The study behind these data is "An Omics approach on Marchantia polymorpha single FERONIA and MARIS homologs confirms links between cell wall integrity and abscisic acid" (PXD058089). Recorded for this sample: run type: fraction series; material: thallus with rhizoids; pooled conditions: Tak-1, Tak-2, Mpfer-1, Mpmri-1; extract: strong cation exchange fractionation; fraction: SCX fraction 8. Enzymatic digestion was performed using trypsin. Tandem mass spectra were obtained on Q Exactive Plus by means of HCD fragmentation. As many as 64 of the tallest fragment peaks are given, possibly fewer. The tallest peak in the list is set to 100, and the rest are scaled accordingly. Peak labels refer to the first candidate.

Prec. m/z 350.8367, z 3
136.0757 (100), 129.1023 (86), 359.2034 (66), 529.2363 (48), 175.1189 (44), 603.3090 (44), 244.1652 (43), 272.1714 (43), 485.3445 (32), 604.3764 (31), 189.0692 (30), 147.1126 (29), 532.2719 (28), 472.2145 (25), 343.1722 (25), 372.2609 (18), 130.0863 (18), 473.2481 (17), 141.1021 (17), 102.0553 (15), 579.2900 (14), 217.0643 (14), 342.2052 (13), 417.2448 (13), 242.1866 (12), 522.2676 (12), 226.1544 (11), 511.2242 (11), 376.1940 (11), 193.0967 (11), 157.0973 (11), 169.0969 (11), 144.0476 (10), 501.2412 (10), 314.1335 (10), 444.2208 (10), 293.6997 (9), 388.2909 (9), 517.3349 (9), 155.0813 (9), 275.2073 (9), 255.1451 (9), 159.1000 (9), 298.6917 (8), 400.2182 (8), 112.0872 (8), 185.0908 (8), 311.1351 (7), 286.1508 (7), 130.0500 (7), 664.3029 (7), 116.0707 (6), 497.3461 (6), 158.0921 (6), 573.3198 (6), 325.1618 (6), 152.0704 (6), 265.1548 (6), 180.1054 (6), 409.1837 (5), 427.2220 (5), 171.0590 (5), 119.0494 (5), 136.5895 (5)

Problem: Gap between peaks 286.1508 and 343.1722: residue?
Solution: The gap equals 57.0214 and corresponds to glycine (G), which has a residue mass of 57.0215.

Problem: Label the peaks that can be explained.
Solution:
175.12  y1 +R
272.17  y2 +P
136.59  y2(2+)
359.20  y3 +S
180.11  y3(2+)
522.27  y4 +Y
579.29  y5 +G
286.15  b2 +RE
343.17  b3 +G
472.21  b4 +E
529.24  b5 +G
158.09  y1-17
255.15  y2-17
325.16  b3-18
511.22  b5-18
444.22  a4
501.24  a5
102.06  Imm-E
112.09  Imm-R-17
136.08  Imm-Y

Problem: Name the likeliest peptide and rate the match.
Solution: REGEGYSPR
Confidence: 99%

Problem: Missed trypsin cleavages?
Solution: Cleavage was missed after R1, for a total of 1.

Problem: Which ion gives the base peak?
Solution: The ion Imm-Y accounts for m/z 136.0757: the immonium ion of tyrosine.

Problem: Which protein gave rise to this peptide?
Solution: RRM domain-containing protein (AXG93_3102s1600, A0A176W9H5), residues 195 to 203.

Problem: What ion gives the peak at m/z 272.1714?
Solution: It is y2 at m/z 272.1714: the last 2 residues (PR), charge 1+.